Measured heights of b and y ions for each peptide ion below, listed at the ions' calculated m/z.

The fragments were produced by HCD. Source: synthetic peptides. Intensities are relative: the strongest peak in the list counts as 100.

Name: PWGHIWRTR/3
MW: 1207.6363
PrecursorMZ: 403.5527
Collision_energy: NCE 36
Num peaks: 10
175.119 100 y1
276.167 17 y2
284.139 6 b2
366.219 7 y5++
432.268 4 y3
434.749 24 y6++
463.259 63 y7++
556.299 70 y8++
618.347 19 y4
731.431 7 y5

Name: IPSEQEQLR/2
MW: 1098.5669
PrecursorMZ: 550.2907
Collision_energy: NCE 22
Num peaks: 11
175.119 2 y1
211.144 6 b2
416.262 1 y3
427.219 2 b4
445.222 3 y7++
493.749 100 y8++
545.304 2 y4
673.363 4 y5
802.405 2 y6
889.437 13 y7
986.490 6 y8

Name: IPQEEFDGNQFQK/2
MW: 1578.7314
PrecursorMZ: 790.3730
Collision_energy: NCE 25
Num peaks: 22
147.113 3 y1
211.144 4 b2
275.171 3 y2
339.203 3 b3
422.240 4 y3
468.245 4 b4
550.298 1 y4
597.288 4 b5
685.305 5 y11++
721.363 9 y6
733.831 100 y12++
744.356 2 b6
836.390 7 y7
859.383 4 b7
983.458 8 y8
1112.501 6 y9
1158.506 2 b10
1241.543 9 y10
1305.575 2 b11
1369.602 5 y11
1433.633 1 b12
1466.655 1 y12

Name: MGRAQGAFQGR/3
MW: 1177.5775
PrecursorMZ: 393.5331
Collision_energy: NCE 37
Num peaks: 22
173.089 5 b3++
175.119 52 y1
189.069 3 b2
208.607 2 b4++
232.140 60 y2
254.137 4 y4++
272.637 1 b5++
301.147 4 b6++
345.170 18 b3
360.199 87 y3
416.207 9 b4
474.229 2 b9++
495.765 3 y9++
507.267 100 y4
524.276 86 y10++
544.266 9 b5
578.305 20 y5
601.287 41 b6
635.326 47 y6
672.325 18 b7
763.385 10 y7
834.422 17 y8